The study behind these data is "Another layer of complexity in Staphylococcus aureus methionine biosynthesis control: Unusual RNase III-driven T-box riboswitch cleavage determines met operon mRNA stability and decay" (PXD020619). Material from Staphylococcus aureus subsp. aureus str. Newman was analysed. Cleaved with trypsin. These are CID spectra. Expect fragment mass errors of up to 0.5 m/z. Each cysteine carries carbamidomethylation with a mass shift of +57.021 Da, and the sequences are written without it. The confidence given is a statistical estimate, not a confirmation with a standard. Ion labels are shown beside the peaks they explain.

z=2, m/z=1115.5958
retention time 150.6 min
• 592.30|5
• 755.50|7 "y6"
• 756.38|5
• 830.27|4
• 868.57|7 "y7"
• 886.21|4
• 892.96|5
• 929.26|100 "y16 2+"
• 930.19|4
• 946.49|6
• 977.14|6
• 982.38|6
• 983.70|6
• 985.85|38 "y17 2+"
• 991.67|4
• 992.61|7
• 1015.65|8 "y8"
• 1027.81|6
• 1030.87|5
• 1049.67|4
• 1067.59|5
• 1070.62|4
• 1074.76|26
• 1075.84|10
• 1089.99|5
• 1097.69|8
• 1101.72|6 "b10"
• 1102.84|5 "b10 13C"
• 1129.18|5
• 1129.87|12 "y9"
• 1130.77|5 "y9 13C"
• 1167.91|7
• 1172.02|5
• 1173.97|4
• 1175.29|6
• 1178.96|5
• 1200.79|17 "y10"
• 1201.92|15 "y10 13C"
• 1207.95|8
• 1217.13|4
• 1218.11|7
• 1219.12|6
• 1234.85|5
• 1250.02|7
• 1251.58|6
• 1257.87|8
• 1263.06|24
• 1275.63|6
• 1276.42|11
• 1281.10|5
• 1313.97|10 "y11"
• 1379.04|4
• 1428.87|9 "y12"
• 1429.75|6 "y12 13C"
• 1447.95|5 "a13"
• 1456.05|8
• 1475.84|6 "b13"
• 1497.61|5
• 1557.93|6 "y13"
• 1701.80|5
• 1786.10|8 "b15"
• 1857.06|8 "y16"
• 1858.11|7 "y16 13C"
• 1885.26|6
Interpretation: FLLPTTEDLANFLYFVAQK 99%
Modifications: none | Chemical formula: C108H160N22O29 | Intensity explained: 49% | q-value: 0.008 | Protein's organism: Staphylococcus aureus | Measured neutral mass: 2229.177 Da | Specificity: one end was not made by the enzyme | Residues the ladder does not order: F1-L2, P4-T6, Y14-F15, V16-K19